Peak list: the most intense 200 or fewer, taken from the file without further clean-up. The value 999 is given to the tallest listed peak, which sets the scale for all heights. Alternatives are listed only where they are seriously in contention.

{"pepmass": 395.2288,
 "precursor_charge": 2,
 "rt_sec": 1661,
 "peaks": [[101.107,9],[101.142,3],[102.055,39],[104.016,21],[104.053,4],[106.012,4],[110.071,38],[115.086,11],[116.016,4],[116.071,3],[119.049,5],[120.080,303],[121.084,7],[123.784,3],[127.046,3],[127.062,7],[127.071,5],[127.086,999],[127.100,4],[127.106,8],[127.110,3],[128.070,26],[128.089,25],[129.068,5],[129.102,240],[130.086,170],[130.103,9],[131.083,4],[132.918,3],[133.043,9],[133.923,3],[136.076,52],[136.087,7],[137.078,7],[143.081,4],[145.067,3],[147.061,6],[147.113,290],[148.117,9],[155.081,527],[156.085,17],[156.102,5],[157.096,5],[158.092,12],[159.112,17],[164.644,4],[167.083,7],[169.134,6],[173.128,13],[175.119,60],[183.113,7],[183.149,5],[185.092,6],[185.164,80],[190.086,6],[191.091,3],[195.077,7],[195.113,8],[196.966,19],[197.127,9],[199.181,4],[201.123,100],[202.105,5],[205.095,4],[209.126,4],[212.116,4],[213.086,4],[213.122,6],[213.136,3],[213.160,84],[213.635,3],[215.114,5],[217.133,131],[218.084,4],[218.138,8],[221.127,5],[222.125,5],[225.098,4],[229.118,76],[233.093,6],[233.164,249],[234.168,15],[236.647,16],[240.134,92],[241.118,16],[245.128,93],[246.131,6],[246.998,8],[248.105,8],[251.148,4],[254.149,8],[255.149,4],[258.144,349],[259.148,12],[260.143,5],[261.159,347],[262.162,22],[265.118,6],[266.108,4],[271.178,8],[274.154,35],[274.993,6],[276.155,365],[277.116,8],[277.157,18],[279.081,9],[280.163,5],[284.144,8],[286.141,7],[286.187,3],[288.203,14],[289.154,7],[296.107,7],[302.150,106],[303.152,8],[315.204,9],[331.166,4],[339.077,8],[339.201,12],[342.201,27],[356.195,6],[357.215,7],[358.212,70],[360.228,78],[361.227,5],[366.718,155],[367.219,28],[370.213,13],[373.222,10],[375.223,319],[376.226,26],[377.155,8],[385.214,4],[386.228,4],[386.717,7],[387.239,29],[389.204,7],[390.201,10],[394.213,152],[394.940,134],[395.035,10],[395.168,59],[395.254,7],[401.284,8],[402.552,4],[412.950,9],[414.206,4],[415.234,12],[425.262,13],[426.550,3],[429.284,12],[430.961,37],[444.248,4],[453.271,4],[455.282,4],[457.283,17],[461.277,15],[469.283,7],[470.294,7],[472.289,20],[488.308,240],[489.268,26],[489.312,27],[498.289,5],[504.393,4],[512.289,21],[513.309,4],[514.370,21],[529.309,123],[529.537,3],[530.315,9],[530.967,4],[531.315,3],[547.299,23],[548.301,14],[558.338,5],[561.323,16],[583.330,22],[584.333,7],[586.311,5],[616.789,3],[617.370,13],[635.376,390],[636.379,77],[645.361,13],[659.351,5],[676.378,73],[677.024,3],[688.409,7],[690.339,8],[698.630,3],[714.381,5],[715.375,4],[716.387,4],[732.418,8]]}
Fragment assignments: 147.113 y1+ +K | 276.155 y2+ +E | 375.223 y3+ +V | 488.308 y4+ +L | 635.376 y5+ +F | 366.718 y6++ +P | 155.081 b2+ +GP | 302.150 b3+ +F | 415.234 b4+ +L | 129.102 y1-H2O+ | 130.086 y1-NH3+ | 258.144 y2-H2O+ | 357.215 y3-H2O+ | 470.294 y4-H2O+ | 617.370 y5-H2O+ | 127.086 a2+ | 274.154 a3+ | 387.239 a4+ | 386.228 precursor-H2O++ | 386.717 precursor-NH3++ | 185.164 internal LV-CO | 201.123 internal VE-CO | 213.160 internal LV | 217.133 internal PF-CO | 229.118 internal VE | 233.164 internal FL-CO | 245.128 internal PF | 261.159 internal FL | 342.201 internal LVE | 358.212 internal PFL | 360.228 internal FLV | 457.283 internal PFLV | 489.268 internal FLVE | 101.107 Imm-K | 102.055 Imm-E | 120.080 Imm-F | 121.084 Imm-F isotope | 148.117 y1+ isotope | 156.085 b2+ isotope | 218.138 internal PF-CO isotope | 234.168 internal FL-CO isotope | 246.131 internal PF isotope | 259.148 y2-H2O+ isotope | 262.162 internal FL isotope | 277.157 y2+ isotope | 303.152 b3+ isotope | 367.219 y6++ isotope | 376.226 y3+ isotope | 489.312 y4+ isotope | 636.379 y5+ isotope
Plausible peptides:
1) GPFLVEK - 0.99
PTMs: none
Explained intensity: 77%
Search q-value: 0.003
Taxon: Homo sapiens
Measured neutral mass: 788.443 Da
Specificity: one end was not made by the enzyme

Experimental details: The material is from Homo sapiens. Digest: trypsin. Tandem mass spectra were obtained on LTQ Orbitrap Velos by means of HCD fragmentation.